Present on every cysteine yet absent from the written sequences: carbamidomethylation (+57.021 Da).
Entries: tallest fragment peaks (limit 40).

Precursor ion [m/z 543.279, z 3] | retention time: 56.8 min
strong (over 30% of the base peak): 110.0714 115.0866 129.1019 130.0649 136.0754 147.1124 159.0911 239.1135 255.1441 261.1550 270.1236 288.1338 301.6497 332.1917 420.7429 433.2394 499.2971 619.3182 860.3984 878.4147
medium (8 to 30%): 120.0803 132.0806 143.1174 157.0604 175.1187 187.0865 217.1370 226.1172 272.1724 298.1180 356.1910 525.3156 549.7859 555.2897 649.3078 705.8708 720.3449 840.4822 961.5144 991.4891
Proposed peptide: EWITHATGIWTANK
Confidence: 0.99
Modified residues: none
Chemical formula: C75H110N20O21
Theoretical neutral mass: 1626.8154 Da
Share of listed intensity explained: 51%
Backbone bonds with an ion: 7 of 13
Measured neutral mass: 1626.815 Da
Identified fragments: 110.0714 (immonium H), 129.1019 (y1-H2O), 147.1124 (y1), 159.0911 (immonium W), 239.1135 (int(TH)), 261.1550 (y2), 288.1338 (a2), 298.1180 (b2-H2O), 301.6497 (y5-NH3²⁺), 332.1917 (y3), 433.2394 (y4), 549.7859 (y10²⁺), 619.3182 (y5), 649.3078 (b5-H2O), 720.3449 (b6-H2O), 878.4147 (b8-H2O), 961.5144 (y9), 991.4891 (b9-H2O)

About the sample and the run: Sample: Homo sapiens. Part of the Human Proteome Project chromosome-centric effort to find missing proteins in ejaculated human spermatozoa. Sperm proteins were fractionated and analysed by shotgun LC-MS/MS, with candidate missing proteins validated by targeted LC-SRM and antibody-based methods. Experimental condition: material: ejaculated spermatozoa. Peptides were generated by digestion with trypsin. Fragmentation = HCD.